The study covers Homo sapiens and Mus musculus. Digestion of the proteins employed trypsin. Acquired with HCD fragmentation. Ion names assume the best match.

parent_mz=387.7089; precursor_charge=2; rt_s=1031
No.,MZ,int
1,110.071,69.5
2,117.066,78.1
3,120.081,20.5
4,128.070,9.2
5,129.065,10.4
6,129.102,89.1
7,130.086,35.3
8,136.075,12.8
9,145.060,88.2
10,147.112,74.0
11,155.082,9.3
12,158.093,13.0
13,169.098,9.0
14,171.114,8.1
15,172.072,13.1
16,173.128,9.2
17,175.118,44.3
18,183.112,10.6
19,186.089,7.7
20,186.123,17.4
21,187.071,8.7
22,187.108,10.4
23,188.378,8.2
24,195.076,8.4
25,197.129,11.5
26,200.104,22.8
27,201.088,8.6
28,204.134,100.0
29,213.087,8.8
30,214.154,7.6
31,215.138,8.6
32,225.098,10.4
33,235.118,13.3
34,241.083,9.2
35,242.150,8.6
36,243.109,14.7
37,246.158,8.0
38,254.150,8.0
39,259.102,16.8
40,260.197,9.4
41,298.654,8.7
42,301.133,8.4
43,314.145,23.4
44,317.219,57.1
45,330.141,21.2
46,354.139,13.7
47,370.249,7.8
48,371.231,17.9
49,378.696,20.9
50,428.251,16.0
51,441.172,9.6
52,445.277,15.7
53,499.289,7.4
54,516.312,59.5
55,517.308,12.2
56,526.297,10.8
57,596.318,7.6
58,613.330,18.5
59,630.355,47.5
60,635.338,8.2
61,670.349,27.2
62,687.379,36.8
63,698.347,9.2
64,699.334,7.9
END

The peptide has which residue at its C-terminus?
That is lysine (K).

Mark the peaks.
a2 117.066, y1-H2O 129.102, y1-NH3 130.086, b2 145.060, y1 147.112, int. NA-CO 158.093, int. IG 171.114, int. GN 172.072, int. NA 186.089, y2-H2O 186.123, y2-NH3 187.108, int. AQ 200.104, y2 204.134, int. QI-CO 214.154, int. QI 242.150, int. GNA 243.109, b3 259.102, int. NAQ 314.145, y3 317.219, b4 330.141, prec-H2O(2+) 378.696, y4-NH3 428.251, b5-NH3 441.172, y4 445.277, y5-NH3 499.289, y5 516.312, y6-NH3 613.330, y6 630.355, y7-NH3 670.349, y7 687.379

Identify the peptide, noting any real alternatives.
SGNAQIGK
Probability correct: 99%

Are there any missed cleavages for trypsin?
Count: 0.